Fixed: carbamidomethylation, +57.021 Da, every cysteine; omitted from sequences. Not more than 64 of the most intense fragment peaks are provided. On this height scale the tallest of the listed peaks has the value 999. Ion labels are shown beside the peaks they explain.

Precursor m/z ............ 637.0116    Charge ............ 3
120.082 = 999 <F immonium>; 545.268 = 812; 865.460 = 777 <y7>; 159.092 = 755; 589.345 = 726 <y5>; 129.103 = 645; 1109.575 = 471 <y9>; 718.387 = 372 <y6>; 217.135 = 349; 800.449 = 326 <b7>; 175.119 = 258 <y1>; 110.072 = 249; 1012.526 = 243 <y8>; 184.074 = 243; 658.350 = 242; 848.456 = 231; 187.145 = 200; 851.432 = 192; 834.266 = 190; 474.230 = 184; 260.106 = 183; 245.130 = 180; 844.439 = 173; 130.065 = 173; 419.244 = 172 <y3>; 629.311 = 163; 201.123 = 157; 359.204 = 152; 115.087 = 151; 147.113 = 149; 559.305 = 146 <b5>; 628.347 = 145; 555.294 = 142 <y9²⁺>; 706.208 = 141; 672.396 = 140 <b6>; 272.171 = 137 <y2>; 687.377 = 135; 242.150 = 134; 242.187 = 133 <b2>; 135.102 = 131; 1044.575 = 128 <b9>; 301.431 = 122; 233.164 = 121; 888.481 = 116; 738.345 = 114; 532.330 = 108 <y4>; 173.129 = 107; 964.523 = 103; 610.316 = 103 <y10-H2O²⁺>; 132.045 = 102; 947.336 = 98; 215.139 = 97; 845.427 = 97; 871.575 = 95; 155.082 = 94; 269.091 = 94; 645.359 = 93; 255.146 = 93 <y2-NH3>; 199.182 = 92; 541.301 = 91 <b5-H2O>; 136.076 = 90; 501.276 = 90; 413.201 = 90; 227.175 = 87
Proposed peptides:
  LKDTTLQPFFEGLFPR [high, 99%]
Monoisotopic mass: 1908.0145 Da
Precursor mass error: -0.8 ppm
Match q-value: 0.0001
Protein match: Pre-mRNA-splicing factor CWC22 homolog (cwc22, Q08C72)
Species: Danio rerio
Stretches of unproven order: L1-K2, D3-T5

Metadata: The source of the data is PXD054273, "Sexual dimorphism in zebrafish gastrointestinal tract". Organism: Danio rerio. Sample details: material: gastrointestinal tract. Enzyme: trypsin. Acquisition details: instrument Q Exactive HF, fragmentation HCD.